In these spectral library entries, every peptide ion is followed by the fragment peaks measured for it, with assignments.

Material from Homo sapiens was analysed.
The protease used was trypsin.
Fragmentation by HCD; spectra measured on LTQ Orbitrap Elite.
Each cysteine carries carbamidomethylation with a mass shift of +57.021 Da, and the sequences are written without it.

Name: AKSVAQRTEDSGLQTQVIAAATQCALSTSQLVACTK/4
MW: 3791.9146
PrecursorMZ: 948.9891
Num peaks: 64
120.08 150
126.05 240
129.10 358 y1-H2O
130.06 254
133.04 206 Imm-C(cam)
136.08 243
138.05 773
147.11 152 y1
159.09 185
168.07 283
186.08 117
204.09 392
230.11 235 int(QT)
232.08 127 int(CA)
248.16 238 y2
299.13 114
366.14 241
408.19 397 y3
479.23 999 y4
578.30 463 y5
600.65 168 b17^3
600.98 205 b17^3 M+1
615.81 111 b12^2
638.34 181 b18^3
639.00 173
662.02 165 b19^3
672.35 174 b13^2
685.70 150 b20^3
691.38 275 y6
736.38 270 b14^2
736.88 279 b14^2 M+1
786.90 223 b15^2
791.37 129
809.08 164
809.42 112
819.44 192 y7
839.43 167
841.92 137 b16-H2O^2
850.93 580 b16^2
886.46 194
887.44 135
891.96 135 b17-NH3^2
900.46 937 b17^2
906.47 495 y8
957.01 425 b18^2
992.53 389 b19^2
1007.51 426 y9
1028.05 365 b20^2
1058.53 125
1063.56 264 b21^2
1064.07 395
1087.56 122
1094.55 917 y10
1105.09 110 b22-H2O^2
1114.09 218 b22^2
1169.61 136 y33^3
1178.12 135 b23^2
1189.56 128
1207.64 438 y11
1208.63 238
1278.68 232 y12
1343.67 112 b13
1438.70 239 y13
1439.73 127
Match confidence: very high, 99%